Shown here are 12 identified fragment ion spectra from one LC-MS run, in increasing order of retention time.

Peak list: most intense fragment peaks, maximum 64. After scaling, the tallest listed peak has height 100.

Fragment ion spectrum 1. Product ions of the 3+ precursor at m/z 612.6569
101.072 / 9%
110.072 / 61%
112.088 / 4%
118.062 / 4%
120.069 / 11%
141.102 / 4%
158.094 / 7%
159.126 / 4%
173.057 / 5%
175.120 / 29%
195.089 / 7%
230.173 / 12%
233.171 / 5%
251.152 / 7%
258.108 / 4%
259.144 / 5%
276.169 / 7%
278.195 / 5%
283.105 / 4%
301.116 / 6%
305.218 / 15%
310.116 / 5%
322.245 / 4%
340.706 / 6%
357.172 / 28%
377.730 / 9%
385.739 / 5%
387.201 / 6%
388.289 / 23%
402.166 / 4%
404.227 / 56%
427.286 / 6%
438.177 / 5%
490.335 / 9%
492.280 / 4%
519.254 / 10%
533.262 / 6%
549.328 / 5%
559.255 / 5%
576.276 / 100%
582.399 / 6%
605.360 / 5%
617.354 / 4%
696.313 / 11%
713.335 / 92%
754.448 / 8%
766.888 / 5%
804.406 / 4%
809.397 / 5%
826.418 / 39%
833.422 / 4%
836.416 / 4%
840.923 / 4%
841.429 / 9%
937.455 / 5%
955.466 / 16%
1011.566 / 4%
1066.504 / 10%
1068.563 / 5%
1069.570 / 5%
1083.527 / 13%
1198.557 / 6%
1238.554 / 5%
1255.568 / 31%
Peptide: [+304.2071]-M[+15.9949]C[+57.0215]GVGEQM[+15.9949]RK[+304.2071]
Confidence: strong, 85%
Could also be: other (very weak, 15%)
Peaks accounted for:
101.072 → imm(Q)
112.088 → imm(R-NH3)
377.730 → y3++
754.448 → y3
1011.566 → y5
1068.563 → y6
1069.570 → y6 isotope

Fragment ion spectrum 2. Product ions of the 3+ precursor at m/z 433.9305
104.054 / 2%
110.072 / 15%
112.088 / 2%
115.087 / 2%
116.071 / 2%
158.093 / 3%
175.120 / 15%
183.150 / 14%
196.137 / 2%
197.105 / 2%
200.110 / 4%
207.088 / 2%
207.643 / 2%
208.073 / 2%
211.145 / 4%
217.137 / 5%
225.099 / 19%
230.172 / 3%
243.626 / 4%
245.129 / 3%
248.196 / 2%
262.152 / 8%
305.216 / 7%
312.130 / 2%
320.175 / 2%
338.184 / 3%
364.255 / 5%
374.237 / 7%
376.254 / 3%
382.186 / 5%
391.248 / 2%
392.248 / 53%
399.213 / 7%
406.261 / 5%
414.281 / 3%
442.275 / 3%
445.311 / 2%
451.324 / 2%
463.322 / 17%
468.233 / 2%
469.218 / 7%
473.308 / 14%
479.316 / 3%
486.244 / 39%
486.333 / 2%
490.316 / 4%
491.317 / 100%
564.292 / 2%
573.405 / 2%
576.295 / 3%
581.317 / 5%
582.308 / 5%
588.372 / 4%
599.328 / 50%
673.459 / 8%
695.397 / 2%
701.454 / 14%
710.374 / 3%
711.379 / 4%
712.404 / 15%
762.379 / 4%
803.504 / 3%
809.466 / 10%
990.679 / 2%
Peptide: [+304.2071]-SVPIISHSR
Confidence: very strong, 99%
Peaks accounted for:
110.072 → imm(H)
112.088 → imm(R-NH3)
158.093 → y1-NH3
175.120 → y1
183.150 → int PI-CO
197.105 → int SH-CO
200.110 → y3++
207.088 → int SH-H2O
211.145 → int PI
225.099 → int SH
243.626 → y4++
262.152 → y2
305.216 → intact tag
312.130 → int SHS
320.175 → int ISH-H2O
338.184 → int ISH
364.255 → a1
382.186 → y3-NH3
392.248 → b1
399.213 → y3
463.322 → a2
468.233 → y4-H2O
469.218 → y4-NH3
473.308 → b2-H2O
486.244 → y4
491.317 → b2
581.317 → y5-H2O
582.308 → y5-NH3
588.372 → b3
599.328 → y5
673.459 → a4
701.454 → b4
809.466 → y7

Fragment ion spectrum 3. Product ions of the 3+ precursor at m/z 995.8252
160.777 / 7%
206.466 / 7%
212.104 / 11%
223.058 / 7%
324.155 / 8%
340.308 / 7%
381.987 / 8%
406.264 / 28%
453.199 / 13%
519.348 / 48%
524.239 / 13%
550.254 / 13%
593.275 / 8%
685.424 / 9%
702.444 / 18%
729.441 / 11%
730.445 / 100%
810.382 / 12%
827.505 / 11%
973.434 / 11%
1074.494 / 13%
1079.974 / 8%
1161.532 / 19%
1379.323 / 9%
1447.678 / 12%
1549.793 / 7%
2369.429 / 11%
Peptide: [+304.2071]-TLPNPPPEEASTGTQSTYSTMGTASR
Confidence: strong, 90%
Peaks accounted for:
212.104 → int PN
324.155 → int PPE
406.264 → b1
453.199 → int PPEE
519.348 → b2
524.239 → int PPEEA
550.254 → int PPPEE
730.445 → b4
810.382 → y8
827.505 → b5
973.434 → y9
1074.494 → y10
1079.974 → y21++
1161.532 → y11

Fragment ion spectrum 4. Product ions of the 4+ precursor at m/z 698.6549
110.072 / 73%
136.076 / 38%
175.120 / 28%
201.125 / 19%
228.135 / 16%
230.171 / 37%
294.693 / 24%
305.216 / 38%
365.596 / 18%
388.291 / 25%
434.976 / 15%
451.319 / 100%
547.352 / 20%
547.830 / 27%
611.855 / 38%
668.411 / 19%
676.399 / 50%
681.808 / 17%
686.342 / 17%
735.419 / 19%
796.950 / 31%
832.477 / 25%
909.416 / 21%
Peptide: [+304.2071]-DNK[+304.2071]QQLQEALAQDLHK[+304.2071]
Confidence: strong, 90%
Peaks accounted for:
110.072 → imm(H)
294.693 → y2++
305.216 → intact tag
451.319 → y1
547.352 → int NK[+304.2071]
547.830 → b4++
611.855 → b5++
668.411 → b6++
796.950 → b8++
832.477 → b9++

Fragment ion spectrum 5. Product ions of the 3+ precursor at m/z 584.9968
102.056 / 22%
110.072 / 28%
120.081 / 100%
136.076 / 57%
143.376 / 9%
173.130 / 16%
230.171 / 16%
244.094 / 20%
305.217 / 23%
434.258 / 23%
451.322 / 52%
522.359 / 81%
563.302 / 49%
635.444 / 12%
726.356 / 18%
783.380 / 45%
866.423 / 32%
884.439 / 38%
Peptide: [+304.2071]-EEYGTFSLAK[+304.2071]
Confidence: very strong, 99%
Peaks accounted for:
102.056 → imm(E)
120.081 → imm(F)
136.076 → imm(Y)
305.217 → intact tag
434.258 → b1
451.322 → y1
522.359 → y2
563.302 → b2
635.444 → y3
783.380 → b4
866.423 → b5-H2O
884.439 → b5

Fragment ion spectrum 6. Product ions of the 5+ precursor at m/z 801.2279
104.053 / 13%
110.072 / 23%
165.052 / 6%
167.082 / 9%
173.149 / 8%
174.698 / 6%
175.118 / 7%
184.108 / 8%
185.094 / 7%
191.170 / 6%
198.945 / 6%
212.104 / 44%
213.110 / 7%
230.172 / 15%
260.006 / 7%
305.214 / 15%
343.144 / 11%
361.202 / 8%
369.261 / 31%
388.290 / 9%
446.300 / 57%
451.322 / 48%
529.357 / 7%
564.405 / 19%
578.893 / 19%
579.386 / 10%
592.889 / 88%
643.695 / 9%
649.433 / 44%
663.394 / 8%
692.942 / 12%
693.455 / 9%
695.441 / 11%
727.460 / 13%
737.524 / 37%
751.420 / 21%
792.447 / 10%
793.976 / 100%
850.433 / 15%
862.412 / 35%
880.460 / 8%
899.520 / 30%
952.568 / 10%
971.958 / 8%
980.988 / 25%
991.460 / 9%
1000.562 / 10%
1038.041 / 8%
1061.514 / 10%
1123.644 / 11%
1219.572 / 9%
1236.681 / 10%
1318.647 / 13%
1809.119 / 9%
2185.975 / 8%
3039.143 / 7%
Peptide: [+304.2071]-K[+304.2071]PGPPVLSSDPNMLSNEEAGHHFEQMLK[+304.2071]
Confidence: strong, 90%
Peaks accounted for:
104.053 → imm(M)
110.072 → imm(H)
184.108 → int PN-CO
212.104 → int PN
305.214 → intact tag
343.144 → int PNM
369.261 → b1++
446.300 → b3++
451.322 → y1
564.405 → y2
592.889 → b6++
649.433 → b7++
692.942 → b8++
695.441 → y3
727.460 → b9-H2O++
737.524 → b1
793.976 → b10++
899.520 → b12++
971.958 → y14-H2O++
980.988 → y14++
1236.681 → y7

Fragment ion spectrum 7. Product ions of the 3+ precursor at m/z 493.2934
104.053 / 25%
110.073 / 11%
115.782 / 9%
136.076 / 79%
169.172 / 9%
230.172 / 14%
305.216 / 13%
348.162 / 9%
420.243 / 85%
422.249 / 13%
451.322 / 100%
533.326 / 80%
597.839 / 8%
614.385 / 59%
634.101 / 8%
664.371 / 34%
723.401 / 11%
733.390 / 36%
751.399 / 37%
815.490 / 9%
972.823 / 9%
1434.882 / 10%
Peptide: [+304.2071]-DIMSIYK[+304.2071]
Confidence: very strong, 99%
Peaks accounted for:
104.053 → imm(M)
136.076 → imm(Y)
305.216 → intact tag
420.243 → b1
451.322 → y1
533.326 → b2
614.385 → y2
664.371 → b3
723.401 → a4
733.390 → b4-H2O
751.399 → b4

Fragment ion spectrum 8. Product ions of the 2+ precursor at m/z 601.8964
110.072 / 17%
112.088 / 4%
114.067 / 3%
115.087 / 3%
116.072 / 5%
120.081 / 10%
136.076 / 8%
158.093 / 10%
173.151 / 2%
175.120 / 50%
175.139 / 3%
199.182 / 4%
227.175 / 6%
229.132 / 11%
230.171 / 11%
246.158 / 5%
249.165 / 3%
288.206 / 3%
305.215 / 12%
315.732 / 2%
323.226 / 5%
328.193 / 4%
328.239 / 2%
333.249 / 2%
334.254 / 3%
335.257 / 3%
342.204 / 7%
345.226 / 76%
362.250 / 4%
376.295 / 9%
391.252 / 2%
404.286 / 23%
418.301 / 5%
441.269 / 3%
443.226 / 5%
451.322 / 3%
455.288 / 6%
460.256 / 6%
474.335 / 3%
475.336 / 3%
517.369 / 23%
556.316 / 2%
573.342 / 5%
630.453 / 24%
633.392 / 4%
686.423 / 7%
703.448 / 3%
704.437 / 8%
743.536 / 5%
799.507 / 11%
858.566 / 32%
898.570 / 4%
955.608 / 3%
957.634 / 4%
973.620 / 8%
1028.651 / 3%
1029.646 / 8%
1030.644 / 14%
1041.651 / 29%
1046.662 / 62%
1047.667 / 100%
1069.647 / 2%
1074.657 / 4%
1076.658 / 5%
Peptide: [+304.2071]-VILLDVAR
Confidence: very strong, 99%
Peaks accounted for:
112.088 → imm(R-NH3)
158.093 → y1-NH3
175.120 → y1
199.182 → int IL-CO
227.175 → int IL
229.132 → y2-NH3
246.158 → y2
305.215 → intact tag
342.204 → int LLD
345.226 → y3
391.252 → y7-H2O++
404.286 → b1
441.269 → int LLDV
443.226 → y4-NH3
455.288 → int ILLD
460.256 → y4
517.369 → b2
556.316 → y5-NH3
573.342 → y5
630.453 → b3
686.423 → y6
743.536 → b4
799.507 → y7
858.566 → b5
957.634 → b6

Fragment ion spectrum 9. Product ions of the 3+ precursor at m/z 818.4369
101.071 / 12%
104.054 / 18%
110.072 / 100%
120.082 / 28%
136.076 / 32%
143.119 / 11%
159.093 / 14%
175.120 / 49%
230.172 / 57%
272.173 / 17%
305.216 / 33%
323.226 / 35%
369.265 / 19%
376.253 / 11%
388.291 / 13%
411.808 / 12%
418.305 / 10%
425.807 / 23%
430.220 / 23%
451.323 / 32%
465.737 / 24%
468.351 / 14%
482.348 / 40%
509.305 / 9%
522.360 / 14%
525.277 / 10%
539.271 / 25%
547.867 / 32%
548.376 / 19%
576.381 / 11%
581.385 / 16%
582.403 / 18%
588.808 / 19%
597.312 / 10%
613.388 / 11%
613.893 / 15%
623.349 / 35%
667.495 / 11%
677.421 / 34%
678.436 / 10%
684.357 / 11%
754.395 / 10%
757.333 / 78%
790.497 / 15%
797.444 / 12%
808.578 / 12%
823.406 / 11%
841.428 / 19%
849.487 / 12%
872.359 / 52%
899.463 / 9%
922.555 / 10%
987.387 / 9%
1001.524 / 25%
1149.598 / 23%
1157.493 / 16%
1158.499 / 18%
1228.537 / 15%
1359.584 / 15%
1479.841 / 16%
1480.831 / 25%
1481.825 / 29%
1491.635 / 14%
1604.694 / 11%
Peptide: [+304.2071]-K[+304.2071]LLMMAGIDDC[+57.0215]YTSAR
Confidence: very strong, 99%
Peaks accounted for:
104.054 → imm(M)
136.076 → imm(Y)
175.120 → y1
305.216 → intact tag
369.265 → b1++
425.807 → b2++
482.348 → b3++
547.867 → b4++
613.388 → b5++
613.893 → b5++ isotope
677.421 → b7++
757.333 → y6
872.359 → y7
987.387 → y8
1001.524 → b12-H2O++
1157.493 → y10
1158.499 → y10 isotope
1228.537 → y11
1359.584 → y12

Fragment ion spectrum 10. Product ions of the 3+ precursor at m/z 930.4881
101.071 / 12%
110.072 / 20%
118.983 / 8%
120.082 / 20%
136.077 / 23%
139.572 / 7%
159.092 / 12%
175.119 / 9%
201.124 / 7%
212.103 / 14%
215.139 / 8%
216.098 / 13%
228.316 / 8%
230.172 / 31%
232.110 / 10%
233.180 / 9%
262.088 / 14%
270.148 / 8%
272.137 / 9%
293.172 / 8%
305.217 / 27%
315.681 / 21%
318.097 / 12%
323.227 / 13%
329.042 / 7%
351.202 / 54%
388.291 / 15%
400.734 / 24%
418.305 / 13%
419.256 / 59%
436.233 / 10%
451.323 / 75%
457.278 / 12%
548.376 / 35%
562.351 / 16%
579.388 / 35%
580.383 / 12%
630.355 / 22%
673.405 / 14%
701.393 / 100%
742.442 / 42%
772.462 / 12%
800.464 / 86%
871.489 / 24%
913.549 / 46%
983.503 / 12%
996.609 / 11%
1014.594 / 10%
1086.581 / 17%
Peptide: [+304.2071]-NPNAVLTC[+57.0215]VDDSLSQEYQK[+304.2071]
Confidence: very strong, 99%
Peaks accounted for:
101.071 → imm(Q)
136.077 → imm(Y)
201.124 → int SL
212.103 → int PN
215.139 → int LT
216.098 → int SQ
262.088 → int TC[+57.0215]
305.217 → intact tag
318.097 → int DDS
419.256 → b1
451.323 → y1
562.351 → y2-NH3
579.388 → y2
630.355 → b3
701.393 → b4
742.442 → y3
800.464 → b5
871.489 → y4
913.549 → b6
1014.594 → b7
1086.581 → y6

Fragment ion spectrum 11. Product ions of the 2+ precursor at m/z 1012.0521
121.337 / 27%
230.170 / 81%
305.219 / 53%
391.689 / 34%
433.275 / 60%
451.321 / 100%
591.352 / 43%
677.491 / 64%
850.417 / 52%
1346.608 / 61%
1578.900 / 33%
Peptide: [+304.2071]-QGTSGDSFFDLLK[+304.2071]
Confidence: strong, 90%
Peaks accounted for:
433.275 → b1
451.321 → y1
591.352 → b3
677.491 → y3
850.417 → b6
1346.608 → b10

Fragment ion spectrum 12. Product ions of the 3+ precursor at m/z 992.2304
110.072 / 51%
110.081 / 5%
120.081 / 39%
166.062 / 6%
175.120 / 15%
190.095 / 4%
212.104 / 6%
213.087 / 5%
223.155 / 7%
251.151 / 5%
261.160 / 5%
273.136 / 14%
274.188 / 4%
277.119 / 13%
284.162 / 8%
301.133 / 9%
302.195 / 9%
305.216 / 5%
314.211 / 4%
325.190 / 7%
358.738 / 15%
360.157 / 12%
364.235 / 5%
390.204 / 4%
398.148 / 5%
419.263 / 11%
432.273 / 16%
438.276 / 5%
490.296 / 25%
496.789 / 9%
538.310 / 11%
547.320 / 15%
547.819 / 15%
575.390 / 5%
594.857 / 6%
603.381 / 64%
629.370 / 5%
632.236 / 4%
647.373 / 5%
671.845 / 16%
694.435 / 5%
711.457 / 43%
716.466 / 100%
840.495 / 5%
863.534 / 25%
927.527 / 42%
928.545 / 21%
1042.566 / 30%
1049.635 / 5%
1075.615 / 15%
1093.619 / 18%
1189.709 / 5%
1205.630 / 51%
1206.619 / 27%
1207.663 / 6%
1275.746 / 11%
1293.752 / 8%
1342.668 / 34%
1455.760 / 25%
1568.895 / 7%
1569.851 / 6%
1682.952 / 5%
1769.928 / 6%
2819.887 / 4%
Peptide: [+304.2071]-NAILFETISLIIHYDSEPNLLVR
Confidence: very strong, 99%
Peaks accounted for:
110.072 → imm(H)
120.081 → imm(F)
175.120 → y1
212.104 → int PN
223.155 → int IH-CO
251.151 → int IH
261.160 → int LF
273.136 → int HY-CO
274.188 → y2
277.119 → int FE
301.133 → int HY
305.216 → intact tag
314.211 → int ISL
325.190 → int PNL
364.235 → int IIH
390.204 → int LFE
419.263 → b1
438.276 → int PNLL
490.296 → b2
575.390 → a3
603.381 → b3
671.845 → y11++
694.435 → y6-NH3
711.457 → y6
716.466 → b4
840.495 → y7
863.534 → b5
927.527 → y8
1042.566 → y9
1075.615 → b7-H2O
1093.619 → b7
1205.630 → y10
1275.746 → b9-H2O
1293.752 → b9
1342.668 → y11
1455.760 → y12

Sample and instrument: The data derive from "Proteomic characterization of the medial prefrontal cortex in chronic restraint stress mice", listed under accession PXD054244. Source organism: Mus musculus. Conditions of this sample: material: medial prefrontal cortex. Cleavage enzyme: trypsin. What were the spectra measured on? Orbitrap Fusion Lumos.